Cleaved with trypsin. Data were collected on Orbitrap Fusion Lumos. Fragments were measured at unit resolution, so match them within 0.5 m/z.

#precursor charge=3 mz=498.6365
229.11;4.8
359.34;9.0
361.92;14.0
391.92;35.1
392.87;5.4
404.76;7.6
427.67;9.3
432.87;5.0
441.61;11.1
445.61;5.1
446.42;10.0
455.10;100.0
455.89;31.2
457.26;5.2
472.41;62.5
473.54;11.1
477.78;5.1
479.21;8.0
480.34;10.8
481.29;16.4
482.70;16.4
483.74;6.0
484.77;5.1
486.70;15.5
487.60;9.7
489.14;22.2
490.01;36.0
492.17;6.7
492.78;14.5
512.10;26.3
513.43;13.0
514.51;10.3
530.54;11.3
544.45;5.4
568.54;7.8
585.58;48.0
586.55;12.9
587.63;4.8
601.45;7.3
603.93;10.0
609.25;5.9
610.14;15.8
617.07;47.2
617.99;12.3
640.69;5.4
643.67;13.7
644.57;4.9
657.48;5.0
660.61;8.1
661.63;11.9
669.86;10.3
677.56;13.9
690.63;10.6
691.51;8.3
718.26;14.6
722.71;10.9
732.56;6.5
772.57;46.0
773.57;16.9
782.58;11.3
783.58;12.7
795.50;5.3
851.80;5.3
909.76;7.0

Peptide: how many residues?
12 amino acid residues.

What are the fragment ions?
359.34 y3
361.92 y6(2+)
455.10 b7(2+)
472.41 y4
473.54 y4 isotope
492.78 precursor-H2O(3+)
512.10 b8(2+)
513.43 b4-NH3
530.54 b4 or y9-H2O(2+)
585.58 y5
586.55 y5 isotope
603.93 b10(2+)
643.67 b5
644.57 b5 isotope
660.61 b11(2+) or y11-H2O(2+)
669.86 y11(2+)
722.71 y6
772.57 b6
773.57 b6 isotope
851.80 y7
909.76 b7

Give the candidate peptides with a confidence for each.
RPYIIEHLLAIR 99%

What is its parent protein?
Glycoside hydrolase family 1 protein (SELMODRAFT_183972, D8SZ06), residues 465 to 476; number of other genes with the same peptide: 1.

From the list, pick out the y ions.
y3, y4, y5, y6, y7 and y11.